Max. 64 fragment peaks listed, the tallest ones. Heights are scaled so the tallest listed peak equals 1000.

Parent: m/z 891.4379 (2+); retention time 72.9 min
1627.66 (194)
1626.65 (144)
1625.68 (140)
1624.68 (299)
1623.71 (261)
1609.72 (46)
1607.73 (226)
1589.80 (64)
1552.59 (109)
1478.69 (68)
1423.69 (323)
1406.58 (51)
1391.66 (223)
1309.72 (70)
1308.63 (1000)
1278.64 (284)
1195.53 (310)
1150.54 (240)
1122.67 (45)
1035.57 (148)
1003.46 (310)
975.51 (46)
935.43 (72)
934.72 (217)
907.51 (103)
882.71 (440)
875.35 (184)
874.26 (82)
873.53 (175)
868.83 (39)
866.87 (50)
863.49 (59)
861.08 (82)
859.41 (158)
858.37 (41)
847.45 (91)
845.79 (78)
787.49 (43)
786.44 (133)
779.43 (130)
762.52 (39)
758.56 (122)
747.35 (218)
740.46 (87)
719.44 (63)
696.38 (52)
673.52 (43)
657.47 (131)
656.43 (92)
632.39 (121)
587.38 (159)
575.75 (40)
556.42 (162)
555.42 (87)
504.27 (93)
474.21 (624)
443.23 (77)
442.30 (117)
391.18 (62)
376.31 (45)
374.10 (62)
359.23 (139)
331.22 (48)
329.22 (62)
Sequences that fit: {"(tmt)-EDLC(cam)QQFQLSER": "high"}
PTMs: a TMT 6/10/11-plex tag on the N-terminus and carbamidomethylation on C4; Formula: C72[13C]4H121N20[15N]O26S; Calculated mass: 1780.8617 Da; Cleavages seen: 11 of 11; Protein: SWI/SNF-related matrix-associated actin-dependent regulator of chromatin subfamily A-like protein 1 (SMARCAL1, Q9NZC9); Residues: 765-776; Protein's organism: Homo sapiens
Fragment assignments: y3 at 391.18 | y4 at 504.27 | y5 at 632.39 | y6 at 779.43 | y7 at 907.51 | y8 at 1035.57 | y9 at 1195.53 | y10 at 1308.63 | y11 at 1423.69 | b1 at 359.23 | b2 at 474.21 | b3 at 587.38 | b4 at 747.35 | b5 at 875.35 | b6 at 1003.46 | b7 at 1150.54 | b8 at 1278.64 | b9 at 1391.66 | b10 at 1478.69 | b11 at 1607.73 | y3-17 at 374.10 | y6-17 at 762.52 | y11-17 at 1406.58 | b5-17 at 858.37 | b11-18 at 1589.80 | a1 at 331.22 | a4 at 719.44 | a5 at 847.45 | a6 at 975.51 | p-18^2 at 882.71 | y10 M+1 at 1309.72

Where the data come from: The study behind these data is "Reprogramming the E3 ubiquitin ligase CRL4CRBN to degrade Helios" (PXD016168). Species: Homo sapiens. The sample: run type: fraction series; strain: Jurkat; material: cells; health: T-cell acute lymphoblastic leukemia cell line; time: 4 hours; tmt channels: vehicle (DMSO) x3, ALV1 1 µM, ALV2 1 µM; fraction: 3. The protease here was trypsin. Instrument: Orbitrap Fusion Lumos, CID. Fragment m/z values are accurate only to about 0.5.